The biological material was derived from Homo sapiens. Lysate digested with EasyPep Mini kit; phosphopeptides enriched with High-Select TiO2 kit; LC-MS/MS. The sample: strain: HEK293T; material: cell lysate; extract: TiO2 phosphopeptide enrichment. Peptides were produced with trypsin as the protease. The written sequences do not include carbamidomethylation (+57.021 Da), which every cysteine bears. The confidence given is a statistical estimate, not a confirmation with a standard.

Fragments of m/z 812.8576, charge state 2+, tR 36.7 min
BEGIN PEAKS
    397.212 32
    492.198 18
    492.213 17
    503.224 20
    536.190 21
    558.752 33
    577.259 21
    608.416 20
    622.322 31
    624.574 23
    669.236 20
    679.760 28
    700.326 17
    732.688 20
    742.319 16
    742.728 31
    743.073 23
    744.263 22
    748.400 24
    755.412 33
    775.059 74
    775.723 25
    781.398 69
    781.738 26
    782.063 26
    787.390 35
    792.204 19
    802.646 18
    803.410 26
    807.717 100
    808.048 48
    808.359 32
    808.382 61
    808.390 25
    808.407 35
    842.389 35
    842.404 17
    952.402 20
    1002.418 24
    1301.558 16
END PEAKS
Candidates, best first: {"EPPGELCPDVLY(+79.97)R": "90%"}
Elemental formula: C68H106N17O25PS | Theoretical neutral mass: 1623.7004 Da | Mass error: +0.1 ppm | Cleavages seen: 3 of 12 | Measured neutral mass: 1623.701 Da
Annotated peaks: 842.389 [y6], 1002.418 [y7], 1301.558 [y10], 492.213 [b5-H2O]